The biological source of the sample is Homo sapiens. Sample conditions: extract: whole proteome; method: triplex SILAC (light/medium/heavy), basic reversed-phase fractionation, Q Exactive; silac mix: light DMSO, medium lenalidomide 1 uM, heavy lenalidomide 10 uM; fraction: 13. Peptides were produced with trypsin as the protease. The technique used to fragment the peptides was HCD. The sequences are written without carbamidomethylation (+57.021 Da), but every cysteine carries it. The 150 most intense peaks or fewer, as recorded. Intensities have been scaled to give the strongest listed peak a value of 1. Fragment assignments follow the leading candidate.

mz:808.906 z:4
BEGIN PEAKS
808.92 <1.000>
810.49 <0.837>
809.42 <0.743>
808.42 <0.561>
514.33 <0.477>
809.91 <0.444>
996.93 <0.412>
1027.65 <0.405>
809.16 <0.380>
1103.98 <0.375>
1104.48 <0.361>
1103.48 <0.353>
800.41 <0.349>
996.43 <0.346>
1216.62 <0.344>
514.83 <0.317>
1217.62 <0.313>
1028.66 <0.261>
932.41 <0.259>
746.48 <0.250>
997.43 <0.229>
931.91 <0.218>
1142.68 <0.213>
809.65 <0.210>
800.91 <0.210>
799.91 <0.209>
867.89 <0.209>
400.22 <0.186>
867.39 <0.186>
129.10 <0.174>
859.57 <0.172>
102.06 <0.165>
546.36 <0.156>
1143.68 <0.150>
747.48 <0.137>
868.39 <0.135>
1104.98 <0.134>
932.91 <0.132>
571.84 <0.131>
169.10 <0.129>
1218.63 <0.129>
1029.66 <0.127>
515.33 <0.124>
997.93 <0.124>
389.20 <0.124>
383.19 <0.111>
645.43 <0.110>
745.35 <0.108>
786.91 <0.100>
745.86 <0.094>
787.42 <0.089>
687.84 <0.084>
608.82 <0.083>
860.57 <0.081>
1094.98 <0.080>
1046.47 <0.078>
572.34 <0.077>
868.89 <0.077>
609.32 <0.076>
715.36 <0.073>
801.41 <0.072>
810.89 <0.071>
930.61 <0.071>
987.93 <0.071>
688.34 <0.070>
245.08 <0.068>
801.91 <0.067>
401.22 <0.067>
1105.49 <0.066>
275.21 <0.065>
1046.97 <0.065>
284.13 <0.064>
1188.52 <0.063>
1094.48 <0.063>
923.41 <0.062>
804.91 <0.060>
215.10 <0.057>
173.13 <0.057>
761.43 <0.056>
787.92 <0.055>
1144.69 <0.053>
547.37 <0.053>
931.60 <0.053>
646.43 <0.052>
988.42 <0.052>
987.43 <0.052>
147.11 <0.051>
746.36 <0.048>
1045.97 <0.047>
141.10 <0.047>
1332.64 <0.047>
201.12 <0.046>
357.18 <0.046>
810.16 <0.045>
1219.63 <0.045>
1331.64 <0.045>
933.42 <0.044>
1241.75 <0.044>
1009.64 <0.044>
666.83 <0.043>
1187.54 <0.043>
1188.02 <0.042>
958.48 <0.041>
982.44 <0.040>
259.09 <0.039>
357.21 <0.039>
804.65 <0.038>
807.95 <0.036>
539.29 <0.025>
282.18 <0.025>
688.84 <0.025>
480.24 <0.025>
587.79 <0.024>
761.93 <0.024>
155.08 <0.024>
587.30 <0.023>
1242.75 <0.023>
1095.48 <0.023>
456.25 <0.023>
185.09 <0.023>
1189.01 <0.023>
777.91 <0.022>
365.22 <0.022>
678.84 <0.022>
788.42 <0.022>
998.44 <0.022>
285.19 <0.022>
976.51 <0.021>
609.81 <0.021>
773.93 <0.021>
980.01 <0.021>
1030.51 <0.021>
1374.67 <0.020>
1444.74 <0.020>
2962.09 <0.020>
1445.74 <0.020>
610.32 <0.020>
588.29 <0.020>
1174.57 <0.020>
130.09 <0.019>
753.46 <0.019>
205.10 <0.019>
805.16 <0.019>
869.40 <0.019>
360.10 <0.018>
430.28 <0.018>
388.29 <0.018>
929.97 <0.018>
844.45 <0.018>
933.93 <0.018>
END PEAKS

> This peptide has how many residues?
The peptide is 29 residues long.

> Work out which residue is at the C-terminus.
K (lysine).

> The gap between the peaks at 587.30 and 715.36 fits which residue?
The interval measures 128.06 and matches glutamine (Q), residue mass 128.06.

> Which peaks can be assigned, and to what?
102.06: imm E, 129.10: y(1)-H2O, 130.09: y(1)-NH3, 141.10: int PA-CO, 147.11: y(1), 169.10: int PA, 173.13: int TV-CO, 201.12: int TV, 205.10: a(2), 215.10: int VD, 245.08: int DE, 259.09: int EE, 275.21: y(2), 282.18: int PAL, 284.13: int DPA, 360.10: int DED, 383.19: int VDPA, 388.29: y(3), 389.20: b(3), 430.28: y(8)^2, 514.33: y(10)^2, 514.83: y(10)^2 M+1, 515.33: y(10)^2 M+2, 546.36: y(5), 547.37: y(5) M+1, 571.84: y(11)^2, 572.34: y(11)^2 M+1, 587.30: b(5), 587.79: b(10)^2, 588.29: b(10)^2 M+1, 645.43: y(6), 646.43: y(6) M+1, 678.84: b(12)-H2O^2, 687.84: b(12)^2, 688.34: b(12)^2 M+1, 688.84: b(12)^2 M+2, 715.36: b(6), 745.35: b(13)^2, 745.86: b(13)^2 M+1, 746.36: b(13)^2 M+2, 746.48: y(7), 747.48: y(7) M+1, 804.65: p-NH3^4, 804.91: p-NH3^4 M+1, 805.16: p-NH3^4 M+2, 859.57: y(8), 860.57: y(8) M+1, 867.39: b(15)^2, 867.89: b(15)^2 M+1, 868.39: b(15)^2 M+2, 868.89: b(15)^2 M+3, 923.41: b(16)-NH3^2, 929.97: y(17)^2, 930.61: y(9), 931.91: b(16)^2, 932.41: b(16)^2 M+1, 932.91: b(16)^2 M+2, 933.42: b(16)^2 M+3, 958.48: b(8), 987.43: b(17)-H2O^2, 987.93: b(17)-NH3^2, 996.43: b(17)^2, 996.93: b(17)^2 M+1, 997.43: b(17)^2 M+2, 997.93: b(17)^2 M+3, 1009.64: y(10)-H2O, 1027.65: y(10), 1028.66: y(10) M+1, 1029.66: y(10) M+2, 1045.97: b(18)^2, 1046.47: b(18)^2 M+1, 1046.97: b(18)^2 M+2, 1094.48: b(19)-H2O^2, 1094.98: b(19)-H2O^2 M+1, 1095.48: b(19)-H2O^2 M+2, 1103.48: b(19)^2, 1103.98: b(19)^2 M+1, 1104.48: b(19)^2 M+2, 1104.98: b(19)^2 M+3, 1142.68: y(11), 1143.68: y(11) M+1, 1144.69: y(11) M+2, 1174.57: b(10), 1187.54: b(21)^2, 1241.75: y(12), 1374.67: b(12)

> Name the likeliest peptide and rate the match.
  TMRPTQKDSETVDEDEEVDPALTVGTIKK | confident, 99%